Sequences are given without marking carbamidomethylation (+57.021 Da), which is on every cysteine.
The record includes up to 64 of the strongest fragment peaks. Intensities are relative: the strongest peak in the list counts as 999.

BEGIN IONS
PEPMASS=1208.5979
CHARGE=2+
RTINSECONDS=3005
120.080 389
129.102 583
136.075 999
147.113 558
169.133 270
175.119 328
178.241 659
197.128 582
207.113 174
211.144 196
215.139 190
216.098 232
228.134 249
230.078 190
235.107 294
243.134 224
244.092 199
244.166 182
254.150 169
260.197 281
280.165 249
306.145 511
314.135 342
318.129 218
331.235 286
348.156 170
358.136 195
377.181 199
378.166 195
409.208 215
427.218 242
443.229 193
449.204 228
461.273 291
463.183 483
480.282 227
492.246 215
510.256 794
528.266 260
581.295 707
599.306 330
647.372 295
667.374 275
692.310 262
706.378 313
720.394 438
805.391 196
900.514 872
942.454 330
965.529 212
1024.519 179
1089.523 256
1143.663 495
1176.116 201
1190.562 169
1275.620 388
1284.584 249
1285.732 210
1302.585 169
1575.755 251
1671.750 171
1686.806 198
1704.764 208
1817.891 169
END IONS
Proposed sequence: [+26.0157]-VATETAIENSVSVFHIDSDEVK
How sure: 0.85
Alternatives: other - 0.15
Calculated monoisotopic mass: 2415.1805 Da
Error: +0.3 ppm
Intensity explained: 36%
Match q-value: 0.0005
Species: Prevotella intermedia
Observed mass: 2415.181 Da
Order not shown by the fragments: V1-A2, T3-E4, I7-E8, N9-V11, S12-V13, D17-V21
Assignments: 120.080 is imm F, 129.102 is y1-H2O, 147.113 is y1, 169.133 is a2, 197.128 is b2, 280.165 is b3-H2O, 409.208 is b4-H2O, 427.218 is b4, 510.256 is b5-H2O, 528.266 is b5, 581.295 is b6-H2O, 599.306 is b6, 692.310 is y6, 805.391 is y7, 942.454 is y8, 1089.523 is y9, 1275.620 is y11, 1575.755 is y14, 1686.806 is y15-H2O, 1817.891 is y16

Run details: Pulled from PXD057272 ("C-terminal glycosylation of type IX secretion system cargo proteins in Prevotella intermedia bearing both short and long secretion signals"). organism=Prevotella intermedia ATCC 25611 = DSM 20706. Conditions of this sample: strain: ATCC 25611; medium: brain-heart infusion and tryptic soy broth with hemin, vitamin K and cysteine; time: 24 h growth. Digestion of the proteins employed trypsin. Instrument = Orbitrap Fusion Lumos.